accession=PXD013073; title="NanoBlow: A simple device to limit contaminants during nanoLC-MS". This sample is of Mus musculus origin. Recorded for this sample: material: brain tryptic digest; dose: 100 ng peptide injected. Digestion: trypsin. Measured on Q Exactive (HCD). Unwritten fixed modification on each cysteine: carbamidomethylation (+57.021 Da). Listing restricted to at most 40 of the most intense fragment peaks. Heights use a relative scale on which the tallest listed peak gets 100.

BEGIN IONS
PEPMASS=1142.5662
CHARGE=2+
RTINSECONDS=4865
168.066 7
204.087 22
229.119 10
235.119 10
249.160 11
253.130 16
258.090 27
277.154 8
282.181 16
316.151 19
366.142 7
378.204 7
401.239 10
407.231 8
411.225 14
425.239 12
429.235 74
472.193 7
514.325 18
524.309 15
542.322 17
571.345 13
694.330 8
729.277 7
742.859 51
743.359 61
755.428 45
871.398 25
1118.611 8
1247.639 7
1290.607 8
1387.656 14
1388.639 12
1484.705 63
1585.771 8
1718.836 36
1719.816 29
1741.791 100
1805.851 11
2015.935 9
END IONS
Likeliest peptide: LYTTSPNMEESYLPSPDVLK (prob. 90%)
Mods: none
Theoretical neutral mass: 2283.0981 Da
Error: +8.7 ppm
Intensity explained: 17%
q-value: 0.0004
Precursor neutral mass: 2283.118 Da
Residues the ladder does not order: L1-Y2, P6-E9, S11-L13, P14-S15, P16-K20
Matched peaks: 755.428 y(7), 1718.836 y(15), 571.345 y(5), 1805.851 y(16), 249.160 a(2), 277.154 b(2), 1118.611 y(10), 1247.639 y(11), 378.204 b(3)
Probable co-eluting peptide: LSVEIPCPPPVSEADLSTDEK, 2+, precursor 1142.06. Ions: 429.235 b(4), 542.322 b(5), 1290.607 y(12), 1387.656 y(13), 1484.705 y(14), 1741.791 y(16)